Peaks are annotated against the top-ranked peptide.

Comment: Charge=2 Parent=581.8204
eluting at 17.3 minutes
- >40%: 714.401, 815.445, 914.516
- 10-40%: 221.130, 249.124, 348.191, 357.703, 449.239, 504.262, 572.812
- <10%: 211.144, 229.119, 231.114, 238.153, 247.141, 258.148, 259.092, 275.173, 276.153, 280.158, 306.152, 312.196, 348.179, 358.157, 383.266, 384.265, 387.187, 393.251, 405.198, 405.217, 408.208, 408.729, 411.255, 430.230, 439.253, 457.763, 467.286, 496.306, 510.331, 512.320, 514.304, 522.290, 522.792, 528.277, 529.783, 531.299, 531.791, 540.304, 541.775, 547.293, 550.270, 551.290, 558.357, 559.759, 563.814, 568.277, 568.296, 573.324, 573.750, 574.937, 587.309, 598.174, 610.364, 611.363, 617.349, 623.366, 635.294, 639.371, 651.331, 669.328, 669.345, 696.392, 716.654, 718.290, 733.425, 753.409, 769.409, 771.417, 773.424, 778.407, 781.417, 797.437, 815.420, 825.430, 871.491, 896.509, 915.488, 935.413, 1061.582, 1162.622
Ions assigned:
| m/z | ion |
|---|---|
| 211.144 | internal-PL |
| 221.130 | a2 |
| 229.119 | internal-VE |
| 231.114 | b2-H2O |
| 247.141 | internal-FV |
| 249.124 | b2 |
| 258.148 | y2-H2O |
| 259.092 | internal-EE |
| 276.153 | y2 |
| 348.191 | b3 |
| 357.703 | y6++ |
| 387.187 | y3-H2O |
| 405.198 | y3 |
| 439.253 | internal-PLVE |
| 449.239 | b4 |
| 457.763 | y8++ |
| 504.262 | y4 |
| 522.290 | y9-H2O++ |
| 522.792 | y9-NH3++ |
| 528.277 | b5-H2O |
| 531.299 | y9++ |
| 568.296 | internal-PLVEE |
| 572.812 | p-H2O++ |
| 617.349 | y5 |
| 696.392 | y6-H2O |
| 714.401 | y6 |
| 797.437 | y7-H2O |
| 815.445 | y7 |
| 896.509 | y8-H2O |
| 914.516 | y8 |
| 1061.582 | y9 |
Leading candidate: TFVTPLVEEK 0.65; TFVTPIVEEK 0.30
I/L variants: identical fragment masses.
Observed mass: 1161.626 Da

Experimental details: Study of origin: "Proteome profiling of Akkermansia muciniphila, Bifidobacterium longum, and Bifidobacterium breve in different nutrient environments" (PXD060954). Sample organism: Akkermansia muciniphila ATCC BAA-835. The study asks how glycans shape growth and protein expression of Akkermansia muciniphila, Bifidobacterium breve and Bifidobacterium longum in monoculture and pairwise co-culture. Cultures were grown anaerobically for 24 h in BHI base medium alone or with glucose + N-acetylglucosamine, mucin or arabinoxylan, with three biological replicates each, and analysed by label-free proteomics. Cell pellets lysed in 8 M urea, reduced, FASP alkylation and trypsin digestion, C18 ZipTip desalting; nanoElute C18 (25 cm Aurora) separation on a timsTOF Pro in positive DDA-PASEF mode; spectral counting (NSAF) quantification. Proteolytic enzyme: trypsin. Instrument: timsTOF Pro.